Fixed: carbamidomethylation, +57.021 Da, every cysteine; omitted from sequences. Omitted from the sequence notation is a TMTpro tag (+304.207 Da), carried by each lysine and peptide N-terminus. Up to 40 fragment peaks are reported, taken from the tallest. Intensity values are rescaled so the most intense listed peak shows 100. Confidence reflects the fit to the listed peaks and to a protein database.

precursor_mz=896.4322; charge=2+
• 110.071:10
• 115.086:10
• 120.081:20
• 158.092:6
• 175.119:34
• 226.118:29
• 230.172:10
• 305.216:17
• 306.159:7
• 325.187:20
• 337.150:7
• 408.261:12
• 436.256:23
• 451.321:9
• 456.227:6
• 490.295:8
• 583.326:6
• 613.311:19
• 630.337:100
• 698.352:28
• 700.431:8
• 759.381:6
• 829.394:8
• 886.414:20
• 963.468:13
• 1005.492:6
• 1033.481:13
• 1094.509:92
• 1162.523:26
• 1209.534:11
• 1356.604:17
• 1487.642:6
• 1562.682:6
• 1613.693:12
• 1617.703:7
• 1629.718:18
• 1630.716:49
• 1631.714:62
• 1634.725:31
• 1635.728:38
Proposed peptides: {"MFDMGFEPQVMR": "firm"}
Modified residues: only the fixed ones
Theoretical neutral mass: 1790.8479 Da
Mass error: +1.1 ppm
Matched intensity: 64%
Bonds covered: 9 of 11
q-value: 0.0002
Protein: Probable ATP-dependent RNA helicase DDX46 (DDX46, Q7L014)
Protein positions: 534-545
Precursor neutral mass: 1790.850 Da
Order not shown by the fragments: P8-V10
Peak assignments: 120.081 = imm F | 158.092 = y1-NH3 | 175.119 = y1 | 226.118 = int. PQ | 305.216 = whole tag | 306.159 = y2 | 325.187 = int. PQV | 408.261 = a1 | 436.256 = b1 | 456.227 = int. PQVM | 583.326 = b2 | 613.311 = y5-NH3 | 630.337 = y5 | 698.352 = b3 | 759.381 = y6 | 829.394 = b4 | 886.414 = b5 | 963.468 = y8 | 1033.481 = b6 | 1094.509 = y9 | 1162.523 = b7 | 1209.534 = y10 | 1356.604 = y11

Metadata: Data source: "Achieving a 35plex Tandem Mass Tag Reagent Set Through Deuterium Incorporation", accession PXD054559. Biological source: Homo sapiens. Recorded for this sample: material: cells. The sample was digested using trypsin. Method used for fragmentation: HCD.